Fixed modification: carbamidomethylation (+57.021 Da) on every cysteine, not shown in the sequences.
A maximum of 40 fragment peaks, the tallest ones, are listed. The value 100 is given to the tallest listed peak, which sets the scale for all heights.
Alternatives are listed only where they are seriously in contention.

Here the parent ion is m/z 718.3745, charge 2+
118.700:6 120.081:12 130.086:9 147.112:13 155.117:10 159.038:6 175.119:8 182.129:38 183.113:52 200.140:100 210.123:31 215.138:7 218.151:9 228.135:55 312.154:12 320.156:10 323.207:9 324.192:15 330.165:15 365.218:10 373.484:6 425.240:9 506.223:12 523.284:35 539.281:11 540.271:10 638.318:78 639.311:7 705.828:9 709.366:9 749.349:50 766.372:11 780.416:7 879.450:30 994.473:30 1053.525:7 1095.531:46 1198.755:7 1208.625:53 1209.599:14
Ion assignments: 147.112 [y1 +K] | 218.151 [y2 +A] | 365.218 [y3 +F] | 523.284 [y5 +GT] | 638.318 [y6 +N[+0.9840]] | 766.372 [y7 +Q] | 879.450 [y8 +I] | 994.473 [y9 +D] | 1095.531 [y10 +T] | 1208.625 [y11 +L] | 228.135 [b2 +QV] | 130.086 [y1-NH3] | 749.349 [y7-NH3] | 210.123 [b2-H2O] | 323.207 [b3-H2O] | 324.192 [b3-NH3] | 425.240 [b4-NH3] | 539.281 [b5-H2O] | 540.271 [b5-NH3] | 780.416 [b7-H2O] | 1053.525 [b10-H2O] | 200.140 [a2] | 709.366 [precursor-H2O++] | 215.138 [LT internal] | 312.154 [LTD-H2O internal] | 330.165 [LTD internal] | 120.081 [F immonium]
First choice: QVLTDIQN[+0.9840]GTFAK
Match confidence: 0.99
PTMs: deamidation on N8; Chemical formula: C63H102N16O22; Taxon: Bacillus amyloliquefaciens; Neutral mass: 1434.734 Da; Stretches of unproven order: Q1-V2, G9-T10

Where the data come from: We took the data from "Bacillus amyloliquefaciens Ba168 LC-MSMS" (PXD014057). The sample was taken from Bacillus amyloliquefaciens. Sample conditions: strain: Ba168 (CGMCC 6462); material: culture supernatant proteins; medium: inorganic nitrogen medium (glucose, ammonium sulfate); time: 72 h; extract: ammonium sulfate precipitate, tryptic digest. Protein digestion was performed with trypsin. The mass spectrometer was Q Exactive.